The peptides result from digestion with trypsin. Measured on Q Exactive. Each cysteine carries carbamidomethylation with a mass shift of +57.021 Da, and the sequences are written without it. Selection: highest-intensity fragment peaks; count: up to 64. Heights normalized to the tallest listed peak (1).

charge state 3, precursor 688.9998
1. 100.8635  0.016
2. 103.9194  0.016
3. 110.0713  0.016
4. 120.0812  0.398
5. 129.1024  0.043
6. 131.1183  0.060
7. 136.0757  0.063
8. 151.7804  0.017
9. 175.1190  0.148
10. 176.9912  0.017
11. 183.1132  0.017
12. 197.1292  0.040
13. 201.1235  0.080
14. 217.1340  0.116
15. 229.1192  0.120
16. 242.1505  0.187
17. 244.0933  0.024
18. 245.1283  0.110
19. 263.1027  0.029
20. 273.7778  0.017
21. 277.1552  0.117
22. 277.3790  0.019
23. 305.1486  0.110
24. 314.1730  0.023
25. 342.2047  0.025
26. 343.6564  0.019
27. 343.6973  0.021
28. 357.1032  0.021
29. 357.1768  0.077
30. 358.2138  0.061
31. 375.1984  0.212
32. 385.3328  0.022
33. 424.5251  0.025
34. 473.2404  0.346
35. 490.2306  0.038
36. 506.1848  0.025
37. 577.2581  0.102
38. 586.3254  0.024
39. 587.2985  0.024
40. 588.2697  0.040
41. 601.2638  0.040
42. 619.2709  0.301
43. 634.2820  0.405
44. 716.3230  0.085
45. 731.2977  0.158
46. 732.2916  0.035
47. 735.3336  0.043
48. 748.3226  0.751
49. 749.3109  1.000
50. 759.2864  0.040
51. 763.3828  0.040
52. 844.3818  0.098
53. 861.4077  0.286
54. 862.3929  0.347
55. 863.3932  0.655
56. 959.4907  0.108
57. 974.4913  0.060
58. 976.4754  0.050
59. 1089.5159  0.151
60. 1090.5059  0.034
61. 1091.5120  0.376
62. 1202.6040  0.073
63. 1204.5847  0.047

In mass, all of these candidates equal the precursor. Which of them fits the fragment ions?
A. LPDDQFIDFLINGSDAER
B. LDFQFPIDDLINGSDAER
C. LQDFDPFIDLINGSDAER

(C)

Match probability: 99%
Identified fragments:
mz,ion
120.0812,imm. F
175.1190,y1
201.1235,int. ID-CO
217.1340,int. PF-CO
229.1192,int. ID
242.1505,b2
244.0933,int. QD
245.1283,int. PF
263.1027,int. DF
342.2047,int. IDL
357.1768,b3
358.2138,int. PFI
375.1984,y3
473.2404,int. DPFI
490.2306,y4
506.1848,int. QDFD
577.2581,y5
586.3254,int. PFIDL
601.2638,b5-H2O
619.2709,b5
634.2820,y6
716.3230,b6
731.2977,y7-NH3
748.3226,y7
844.3818,y8-NH3
861.4077,y8
863.3932,b7
974.4913,y9
976.4754,b8
1089.5159,y10
1091.5120,b9
1202.6040,y11
1204.5847,b10